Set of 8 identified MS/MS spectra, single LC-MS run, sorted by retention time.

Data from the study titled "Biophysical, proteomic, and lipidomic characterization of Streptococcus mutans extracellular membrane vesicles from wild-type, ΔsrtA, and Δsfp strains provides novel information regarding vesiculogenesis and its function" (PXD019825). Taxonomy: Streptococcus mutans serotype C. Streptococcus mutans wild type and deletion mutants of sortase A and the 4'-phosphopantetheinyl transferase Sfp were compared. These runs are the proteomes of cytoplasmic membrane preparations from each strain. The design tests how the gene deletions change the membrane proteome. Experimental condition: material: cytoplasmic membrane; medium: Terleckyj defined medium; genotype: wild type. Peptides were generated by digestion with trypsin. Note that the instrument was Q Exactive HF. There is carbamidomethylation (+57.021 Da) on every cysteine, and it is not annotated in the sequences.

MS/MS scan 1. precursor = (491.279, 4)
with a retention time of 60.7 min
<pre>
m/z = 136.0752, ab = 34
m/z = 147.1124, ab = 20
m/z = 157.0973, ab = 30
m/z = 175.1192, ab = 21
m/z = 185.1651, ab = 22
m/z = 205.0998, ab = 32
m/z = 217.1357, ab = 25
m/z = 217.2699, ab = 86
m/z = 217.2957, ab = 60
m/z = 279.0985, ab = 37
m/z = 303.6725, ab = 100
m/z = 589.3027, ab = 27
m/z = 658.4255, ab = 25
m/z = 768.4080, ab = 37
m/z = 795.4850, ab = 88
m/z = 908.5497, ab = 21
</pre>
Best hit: KTMLDLTNHIHELLRK [0.90]
Modifications: none; Protein: Phosphoenolpyruvate carboxylase (ppc, Q8DV10); Location: 145-160
Interpreted peaks: {"147.1124": "y1", "589.3027": "b5", "658.4255": "y5", "795.4850": "y6"}

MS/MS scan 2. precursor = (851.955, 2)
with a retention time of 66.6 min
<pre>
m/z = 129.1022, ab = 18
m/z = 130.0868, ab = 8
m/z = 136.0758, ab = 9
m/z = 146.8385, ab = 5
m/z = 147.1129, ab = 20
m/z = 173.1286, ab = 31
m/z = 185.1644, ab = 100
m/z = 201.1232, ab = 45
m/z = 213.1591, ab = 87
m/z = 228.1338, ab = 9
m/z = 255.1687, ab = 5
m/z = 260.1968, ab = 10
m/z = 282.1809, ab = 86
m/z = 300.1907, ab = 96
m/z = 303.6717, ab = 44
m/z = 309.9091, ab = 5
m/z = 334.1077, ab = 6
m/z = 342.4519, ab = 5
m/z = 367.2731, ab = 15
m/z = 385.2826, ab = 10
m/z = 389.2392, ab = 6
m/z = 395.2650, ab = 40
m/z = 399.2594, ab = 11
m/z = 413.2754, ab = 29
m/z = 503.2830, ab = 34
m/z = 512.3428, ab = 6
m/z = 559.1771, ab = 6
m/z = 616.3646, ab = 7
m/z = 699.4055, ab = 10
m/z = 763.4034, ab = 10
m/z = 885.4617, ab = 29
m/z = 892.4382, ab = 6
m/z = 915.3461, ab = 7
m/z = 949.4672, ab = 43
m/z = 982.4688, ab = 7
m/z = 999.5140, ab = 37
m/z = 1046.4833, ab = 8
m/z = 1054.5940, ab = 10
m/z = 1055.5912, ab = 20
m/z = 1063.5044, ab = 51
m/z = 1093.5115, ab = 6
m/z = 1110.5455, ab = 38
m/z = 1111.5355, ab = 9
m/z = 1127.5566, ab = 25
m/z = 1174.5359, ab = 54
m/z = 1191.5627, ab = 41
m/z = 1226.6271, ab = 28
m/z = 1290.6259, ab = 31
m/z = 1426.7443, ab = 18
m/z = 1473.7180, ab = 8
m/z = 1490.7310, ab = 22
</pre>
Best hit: IVSLVQNGEM(ox)INELK [0.99]
Modifications: oxidation on M10; Protein: Transporter substrate-binding domain-containing protein (IGS65_004050, A0AAX1K4K2); Location: 174-188
Interpreted peaks: {"129.1022": "y1-H2O", "130.0868": "y1-NH3", "147.1129": "y1", "173.1286": "int(SL-CO)", "185.1644": "a2", "201.1232": "int(SL)", "213.1591": "b2", "228.1338": "int(VQ)", "260.1968": "y2", "282.1809": "b3-H2O", "300.1907": "b3", "334.1077": "int(GEM(ox))", "385.2826": "a4", "389.2392": "y3", "395.2650": "b4-H2O", "399.2594": "int(VSLV)", "413.2754": "b4", "503.2830": "y4", "512.3428": "b5", "616.3646": "y5", "699.4055": "y6-CH4SO", "763.4034": "y6", "885.4617": "y8-CH4SO", "892.4382": "y7", "949.4672": "y8", "999.5140": "y9-CH4SO", "1046.4833": "y9-NH3", "1063.5044": "y9", "1174.5359": "y10-NH3", "1191.5627": "y10", "1226.6271": "y11-CH4SO", "1290.6259": "y11", "1426.7443": "y13-CH4SO", "1473.7180": "y13-NH3", "1490.7310": "y13"}

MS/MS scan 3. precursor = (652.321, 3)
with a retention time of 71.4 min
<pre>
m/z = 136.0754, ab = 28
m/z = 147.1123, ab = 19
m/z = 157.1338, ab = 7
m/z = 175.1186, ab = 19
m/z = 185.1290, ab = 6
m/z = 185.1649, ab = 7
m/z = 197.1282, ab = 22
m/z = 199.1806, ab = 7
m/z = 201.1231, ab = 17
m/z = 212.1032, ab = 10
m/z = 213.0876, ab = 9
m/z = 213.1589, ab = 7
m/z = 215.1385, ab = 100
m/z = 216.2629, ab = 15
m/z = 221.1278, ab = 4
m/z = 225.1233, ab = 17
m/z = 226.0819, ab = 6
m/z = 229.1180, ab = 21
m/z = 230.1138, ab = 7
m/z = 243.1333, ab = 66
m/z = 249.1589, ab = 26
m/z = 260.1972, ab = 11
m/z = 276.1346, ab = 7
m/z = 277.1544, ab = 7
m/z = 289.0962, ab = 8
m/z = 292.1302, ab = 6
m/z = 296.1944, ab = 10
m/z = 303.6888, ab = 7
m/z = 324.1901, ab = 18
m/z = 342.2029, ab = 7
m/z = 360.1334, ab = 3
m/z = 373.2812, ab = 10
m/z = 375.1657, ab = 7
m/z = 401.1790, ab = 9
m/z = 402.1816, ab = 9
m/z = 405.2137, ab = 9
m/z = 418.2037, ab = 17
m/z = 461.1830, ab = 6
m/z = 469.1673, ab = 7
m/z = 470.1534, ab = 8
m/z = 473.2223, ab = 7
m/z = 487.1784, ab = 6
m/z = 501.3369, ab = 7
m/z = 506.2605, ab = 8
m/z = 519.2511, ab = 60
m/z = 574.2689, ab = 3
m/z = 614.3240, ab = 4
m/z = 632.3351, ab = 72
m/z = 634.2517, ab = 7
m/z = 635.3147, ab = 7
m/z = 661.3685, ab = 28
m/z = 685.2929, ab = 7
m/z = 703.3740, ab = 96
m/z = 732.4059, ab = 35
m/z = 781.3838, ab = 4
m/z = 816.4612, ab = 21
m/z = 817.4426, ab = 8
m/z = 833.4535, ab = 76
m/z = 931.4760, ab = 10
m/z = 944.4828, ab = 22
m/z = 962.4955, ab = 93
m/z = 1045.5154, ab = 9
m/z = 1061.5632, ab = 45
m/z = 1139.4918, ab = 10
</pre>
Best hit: LYQTFQENDLALTNER [0.99]
Modifications: none; Protein: NAD(P)H-dependent oxidoreductase (IGS65_000725, A0AAX1K3V7); Location: 120-135
Interpreted peaks: {"136.0754": "Imm-Y", "175.1186": "y1", "249.1589": "a2", "277.1544": "b2", "401.1790": "y3-NH3", "405.2137": "b3", "418.2037": "y3", "487.1784": "int(QEND)", "506.2605": "b4", "519.2511": "y4", "614.3240": "y5-H2O", "632.3351": "y5", "635.3147": "b5-H2O", "703.3740": "y6", "781.3838": "b6", "816.4612": "y7", "931.4760": "y8", "1045.5154": "y9", "1139.4918": "b9"}
Further peaks fit a co-eluting peptide: ELVETACQLLK, 2+, precursor 652.35. Ions: y1 147.1123, b2 243.1333, y2 260.1972, b3 342.2029, y3 373.2812, y4 501.3369, y5 661.3685, y6 732.4059, y7 833.4535, y8 962.4955, y9 1061.5632

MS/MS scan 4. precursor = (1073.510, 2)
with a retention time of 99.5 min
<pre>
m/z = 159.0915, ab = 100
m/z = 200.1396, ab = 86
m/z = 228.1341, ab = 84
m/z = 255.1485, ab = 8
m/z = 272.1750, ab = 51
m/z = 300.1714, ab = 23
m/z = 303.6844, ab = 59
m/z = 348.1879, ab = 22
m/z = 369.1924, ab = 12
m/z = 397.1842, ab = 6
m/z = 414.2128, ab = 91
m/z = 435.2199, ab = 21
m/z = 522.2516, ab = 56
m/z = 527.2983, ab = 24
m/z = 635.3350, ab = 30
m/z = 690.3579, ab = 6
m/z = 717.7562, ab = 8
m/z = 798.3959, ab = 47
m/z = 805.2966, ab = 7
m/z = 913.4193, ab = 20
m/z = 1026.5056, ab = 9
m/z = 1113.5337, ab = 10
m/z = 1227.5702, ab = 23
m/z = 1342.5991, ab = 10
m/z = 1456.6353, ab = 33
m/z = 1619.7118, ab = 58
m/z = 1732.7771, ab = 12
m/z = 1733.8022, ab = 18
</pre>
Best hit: NIWIYNDNSLDYLSSGSGK [0.99]
Modifications: none; Protein: ABC transporter ATP-binding protein (rgpDc, O82876); Location: 314-332
Interpreted peaks: {"159.0915": "Imm-W", "200.1396": "a2", "228.1341": "b2", "272.1750": "int(IW-CO)", "300.1714": "int(IW)", "348.1879": "y4", "397.1842": "b3-NH3", "414.2128": "b3", "435.2199": "y5", "522.2516": "y6", "527.2983": "b4", "635.3350": "y7", "690.3579": "b5", "798.3959": "y8", "913.4193": "y9", "1026.5056": "y10", "1113.5337": "y11", "1227.5702": "y12", "1342.5991": "y13", "1456.6353": "y14", "1619.7118": "y15", "1732.7771": "y16"}

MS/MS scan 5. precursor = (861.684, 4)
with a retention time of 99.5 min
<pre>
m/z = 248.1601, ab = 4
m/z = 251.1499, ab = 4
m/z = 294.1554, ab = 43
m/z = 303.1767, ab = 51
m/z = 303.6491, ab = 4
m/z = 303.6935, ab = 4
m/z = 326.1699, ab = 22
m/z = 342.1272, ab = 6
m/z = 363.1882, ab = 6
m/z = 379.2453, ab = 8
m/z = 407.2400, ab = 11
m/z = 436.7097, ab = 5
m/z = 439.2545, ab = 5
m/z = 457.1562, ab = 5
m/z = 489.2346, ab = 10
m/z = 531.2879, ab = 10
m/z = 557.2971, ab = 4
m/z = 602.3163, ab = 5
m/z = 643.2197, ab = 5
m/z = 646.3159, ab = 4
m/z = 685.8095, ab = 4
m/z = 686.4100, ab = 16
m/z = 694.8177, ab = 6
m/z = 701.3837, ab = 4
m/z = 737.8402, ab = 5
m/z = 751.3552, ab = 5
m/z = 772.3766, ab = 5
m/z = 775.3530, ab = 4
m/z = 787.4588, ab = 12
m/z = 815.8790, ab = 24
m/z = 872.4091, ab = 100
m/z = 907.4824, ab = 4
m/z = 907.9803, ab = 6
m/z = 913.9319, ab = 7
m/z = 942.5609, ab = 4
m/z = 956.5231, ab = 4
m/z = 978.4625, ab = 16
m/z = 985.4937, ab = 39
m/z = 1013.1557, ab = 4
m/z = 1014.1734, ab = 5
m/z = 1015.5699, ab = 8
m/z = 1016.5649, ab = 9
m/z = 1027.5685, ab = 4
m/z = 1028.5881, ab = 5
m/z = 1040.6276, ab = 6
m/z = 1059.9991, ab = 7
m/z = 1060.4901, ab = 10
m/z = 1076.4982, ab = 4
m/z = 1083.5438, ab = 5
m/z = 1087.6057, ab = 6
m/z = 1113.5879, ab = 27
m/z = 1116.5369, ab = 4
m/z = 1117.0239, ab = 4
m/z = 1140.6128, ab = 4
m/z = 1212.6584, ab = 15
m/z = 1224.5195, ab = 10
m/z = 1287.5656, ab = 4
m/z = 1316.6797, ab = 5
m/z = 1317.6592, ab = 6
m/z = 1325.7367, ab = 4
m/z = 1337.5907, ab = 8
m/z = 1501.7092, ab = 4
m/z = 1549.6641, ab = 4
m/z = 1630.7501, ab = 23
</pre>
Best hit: VGHIGMYRDEETLEPVEYLVKLPEDIDQR [0.99]
Modifications: none; Protein: Uracil phosphoribosyltransferase (upp, Q8DST6); Location: 97-125
Interpreted peaks: {"251.1499": "int(HI)", "294.1554": "b3", "303.1767": "y2", "326.1699": "int(EPV)", "342.1272": "int(PED)", "379.2453": "a4", "407.2400": "b4", "436.7097": "y7^2", "439.2545": "int(LEPV)", "489.2346": "int(PVEY)", "531.2879": "y4", "557.2971": "y9^2", "602.3163": "int(PVEYL)", "646.3159": "y5", "685.8095": "b12-H2O^2", "694.8177": "b12^2", "701.3837": "int(PVEYLV)", "751.3552": "b13^2", "775.3530": "y6", "815.8790": "b14^2", "872.4091": "y7", "907.4824": "y15^2", "907.9803": "y15^2+i", "913.9319": "b16^2", "978.4625": "b17^2", "985.4937": "y8", "1013.1557": "y25^3", "1059.9991": "b18^2", "1113.5879": "y9", "1116.5369": "b19^2", "1212.6584": "y10", "1287.5656": "b11", "1325.7367": "y11", "1501.7092": "b13", "1630.7501": "b14"}
Further peaks fit a co-eluting peptide: EKVLALTIGNPEDDADITPLIDTK, 3+, precursor 861.12. Ions: y2 248.1601, y3 363.1882, y6 686.4100, y7 787.4588, y9 1015.5699

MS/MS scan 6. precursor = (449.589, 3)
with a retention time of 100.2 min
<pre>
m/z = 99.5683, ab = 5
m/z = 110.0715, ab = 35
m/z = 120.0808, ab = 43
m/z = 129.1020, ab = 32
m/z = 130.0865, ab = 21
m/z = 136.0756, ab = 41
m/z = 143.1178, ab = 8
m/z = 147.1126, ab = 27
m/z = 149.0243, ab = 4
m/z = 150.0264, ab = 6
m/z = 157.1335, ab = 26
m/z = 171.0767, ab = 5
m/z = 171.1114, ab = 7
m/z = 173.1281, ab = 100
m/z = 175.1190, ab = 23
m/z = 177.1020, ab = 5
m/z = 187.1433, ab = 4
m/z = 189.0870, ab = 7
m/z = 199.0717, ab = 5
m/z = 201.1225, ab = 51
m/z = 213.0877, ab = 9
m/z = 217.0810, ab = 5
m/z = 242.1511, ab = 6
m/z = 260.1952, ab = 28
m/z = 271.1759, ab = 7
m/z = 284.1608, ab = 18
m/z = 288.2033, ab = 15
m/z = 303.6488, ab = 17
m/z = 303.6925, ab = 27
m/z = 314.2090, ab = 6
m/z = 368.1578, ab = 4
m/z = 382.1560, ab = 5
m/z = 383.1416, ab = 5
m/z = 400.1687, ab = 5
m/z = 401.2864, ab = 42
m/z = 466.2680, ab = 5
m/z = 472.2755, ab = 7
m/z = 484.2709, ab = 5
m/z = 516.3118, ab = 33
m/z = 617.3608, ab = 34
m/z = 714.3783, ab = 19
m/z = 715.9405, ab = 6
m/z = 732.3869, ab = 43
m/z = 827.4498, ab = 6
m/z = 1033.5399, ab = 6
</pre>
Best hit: SIISTIDTDLLR [0.99]
Modifications: none; Protein: Penicillin-binding protein PBP1B (pbp1b, A0AAX1K2I8); Location: 109-120
Interpreted peaks: {"171.0767": "int(ST-H2O)", "173.1281": "a2", "175.1190": "y1", "189.0870": "int(ST)", "199.0717": "int(DT-H2O)", "201.1225": "b2", "217.0810": "int(DT)", "271.1759": "y2-NH3", "288.2033": "y2", "314.2090": "b3", "401.2864": "y3", "484.2709": "b5-H2O", "516.3118": "y4", "617.3608": "y5", "714.3783": "y6-H2O", "732.3869": "y6", "827.4498": "y7-H2O", "1033.5399": "y9"}

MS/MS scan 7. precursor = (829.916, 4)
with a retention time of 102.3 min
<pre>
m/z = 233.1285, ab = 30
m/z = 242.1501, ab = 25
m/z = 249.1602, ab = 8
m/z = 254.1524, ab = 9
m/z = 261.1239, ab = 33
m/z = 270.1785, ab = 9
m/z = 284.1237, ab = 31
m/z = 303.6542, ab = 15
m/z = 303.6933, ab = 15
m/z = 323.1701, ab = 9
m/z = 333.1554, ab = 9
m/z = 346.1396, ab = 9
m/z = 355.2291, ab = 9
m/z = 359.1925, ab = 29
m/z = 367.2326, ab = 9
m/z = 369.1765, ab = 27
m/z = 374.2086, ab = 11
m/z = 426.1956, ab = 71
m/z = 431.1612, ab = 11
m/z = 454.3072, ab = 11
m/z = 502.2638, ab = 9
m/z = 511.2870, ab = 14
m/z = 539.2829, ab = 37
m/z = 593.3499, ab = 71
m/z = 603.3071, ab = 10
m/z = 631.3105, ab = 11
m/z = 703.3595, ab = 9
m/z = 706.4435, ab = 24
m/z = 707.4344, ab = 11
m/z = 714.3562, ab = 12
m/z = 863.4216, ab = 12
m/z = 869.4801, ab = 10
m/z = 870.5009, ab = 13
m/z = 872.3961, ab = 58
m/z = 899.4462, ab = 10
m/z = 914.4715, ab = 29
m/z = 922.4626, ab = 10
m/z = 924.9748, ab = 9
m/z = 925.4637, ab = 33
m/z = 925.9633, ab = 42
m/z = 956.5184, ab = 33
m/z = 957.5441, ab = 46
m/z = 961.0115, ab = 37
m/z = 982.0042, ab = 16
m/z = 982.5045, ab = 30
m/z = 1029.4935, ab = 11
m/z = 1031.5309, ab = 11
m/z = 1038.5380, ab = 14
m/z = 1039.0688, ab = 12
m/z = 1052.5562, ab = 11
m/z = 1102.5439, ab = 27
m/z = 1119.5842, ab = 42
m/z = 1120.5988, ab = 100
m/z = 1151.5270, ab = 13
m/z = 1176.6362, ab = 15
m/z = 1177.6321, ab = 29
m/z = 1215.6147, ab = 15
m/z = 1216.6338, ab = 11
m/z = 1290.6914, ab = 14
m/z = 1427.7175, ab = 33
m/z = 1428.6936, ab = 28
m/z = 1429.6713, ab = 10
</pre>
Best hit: ILFNDIM(ox)PADLPYLQEPNNANLTDKTPDK [0.90]
Modifications: oxidation on M7; Protein: DNA-directed RNA polymerase subunit beta' (rpoC, Q8DS47); Location: 566-594
Interpreted peaks: {"359.1925": "y3", "603.3071": "b5", "703.3595": "y6", "714.3562": "y13^2", "863.4216": "b7", "899.4462": "y16^2", "1029.4935": "y18^2", "1031.5309": "b9", "1216.6338": "y11", "1427.7175": "y13"}

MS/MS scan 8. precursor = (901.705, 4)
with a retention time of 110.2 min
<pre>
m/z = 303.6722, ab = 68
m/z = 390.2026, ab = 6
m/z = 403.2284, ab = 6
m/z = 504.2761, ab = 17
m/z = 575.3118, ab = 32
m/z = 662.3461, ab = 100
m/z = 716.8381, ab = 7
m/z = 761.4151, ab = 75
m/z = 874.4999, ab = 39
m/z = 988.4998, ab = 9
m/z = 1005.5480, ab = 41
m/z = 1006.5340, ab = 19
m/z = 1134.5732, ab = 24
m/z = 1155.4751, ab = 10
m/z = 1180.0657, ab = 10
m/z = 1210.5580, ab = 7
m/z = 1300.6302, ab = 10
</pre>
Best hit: LTEQGEVIGNKYGNKDVAYYNLEMLVSATLDR [0.90]
Modifications: none; Protein: Phosphoenolpyruvate carboxylase (ppc, Q8DV10); Location: 634-665
Interpreted peaks: {"403.2284": "y3", "504.2761": "y4", "575.3118": "y5", "662.3461": "y6", "761.4151": "y7", "874.4999": "y8", "988.4998": "y9-NH3", "1005.5480": "y9", "1134.5732": "y10"}